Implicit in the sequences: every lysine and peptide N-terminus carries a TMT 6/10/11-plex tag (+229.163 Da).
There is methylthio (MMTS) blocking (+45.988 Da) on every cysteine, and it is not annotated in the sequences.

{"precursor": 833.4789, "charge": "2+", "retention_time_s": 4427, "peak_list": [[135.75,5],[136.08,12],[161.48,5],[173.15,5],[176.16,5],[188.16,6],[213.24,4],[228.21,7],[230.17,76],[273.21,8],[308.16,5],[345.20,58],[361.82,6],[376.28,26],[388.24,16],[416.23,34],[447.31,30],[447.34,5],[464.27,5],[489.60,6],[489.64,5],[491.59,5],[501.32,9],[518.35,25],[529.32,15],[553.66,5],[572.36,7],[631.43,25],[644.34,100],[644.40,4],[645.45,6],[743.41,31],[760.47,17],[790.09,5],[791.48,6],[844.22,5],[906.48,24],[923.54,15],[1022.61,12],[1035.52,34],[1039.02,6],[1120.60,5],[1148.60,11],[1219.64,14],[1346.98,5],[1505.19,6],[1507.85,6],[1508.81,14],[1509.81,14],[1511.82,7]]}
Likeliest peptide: DALDVYELAAK (very high)
Modifications: only the fixed ones | Molecular formula: C70[13C]8H126N14[15N]2O23 | Calculated monoisotopic mass: 1664.9391 Da | Error: +2.5 ppm | Backbone bonds with an ion: 10 of 10 | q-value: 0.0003 | Source protein: Acid ceramidase (ASAH1, A0A5F9DLS3) | Residues: 301-311 | Organism: Oryctolagus cuniculus | Observed mass: 1664.943 Da
Interpreted peaks:
m/z 376.28: y1 +K
m/z 447.31: y2 +A
m/z 518.35: y3 +A
m/z 631.43: y4 +L
m/z 760.47: y5 +E
m/z 923.54: y6 +Y
m/z 1022.61: y7 +V
m/z 345.20: b1 +D
m/z 416.23: b2 +A
m/z 529.32: b3 +L
m/z 644.34: b4 +D
m/z 743.41: b5 +V
m/z 906.48: b6 +Y
m/z 1035.52: b7 +E
m/z 1148.60: b8 +L
m/z 1219.64: b9 +A
m/z 1120.60: y8-17
m/z 388.24: a2
m/z 501.32: a3
m/z 136.08: immonium Y
m/z 230.17: whole tag

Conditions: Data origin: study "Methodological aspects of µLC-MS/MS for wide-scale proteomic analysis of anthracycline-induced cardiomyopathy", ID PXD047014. The sample was prepared from Oryctolagus cuniculus. Digest: trypsin. The instrument in this experiment was Q Exactive; ions were fragmented by HCD.